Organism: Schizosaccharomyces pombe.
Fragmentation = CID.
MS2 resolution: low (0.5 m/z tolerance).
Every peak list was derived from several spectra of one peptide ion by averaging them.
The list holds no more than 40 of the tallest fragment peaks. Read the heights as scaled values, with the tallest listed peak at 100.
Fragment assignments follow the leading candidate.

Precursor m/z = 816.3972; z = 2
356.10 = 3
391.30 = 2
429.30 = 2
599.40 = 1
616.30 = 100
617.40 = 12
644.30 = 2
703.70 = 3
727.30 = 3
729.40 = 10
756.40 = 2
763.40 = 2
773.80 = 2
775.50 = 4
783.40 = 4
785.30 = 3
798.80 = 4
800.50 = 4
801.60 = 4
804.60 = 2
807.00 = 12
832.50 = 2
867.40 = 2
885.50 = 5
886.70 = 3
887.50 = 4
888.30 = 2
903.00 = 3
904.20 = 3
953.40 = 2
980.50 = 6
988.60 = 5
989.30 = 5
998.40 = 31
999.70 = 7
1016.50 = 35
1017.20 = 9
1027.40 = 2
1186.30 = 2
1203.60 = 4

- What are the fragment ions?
  616.30 = y5, 1016.50 = b10, 998.40 = b10-H2O, 807.00 = precursor-H2O^2, 617.40 = y5 isotope, 729.40 = y6, 885.50 = b9-H2O, 887.50 = y8, 1203.60 = y11, 800.50 = y7, 783.40 = y7-NH3, 727.30 = b7-H2O, 391.30 = y3, 644.30 = b6

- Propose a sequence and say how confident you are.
  IEGESQTSAIPQTDR (almost certain, 99%)

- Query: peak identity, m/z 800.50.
  m/z 800.50 is assigned as y7, that is, the last 7 residues (AIPQTDR), charge 1+.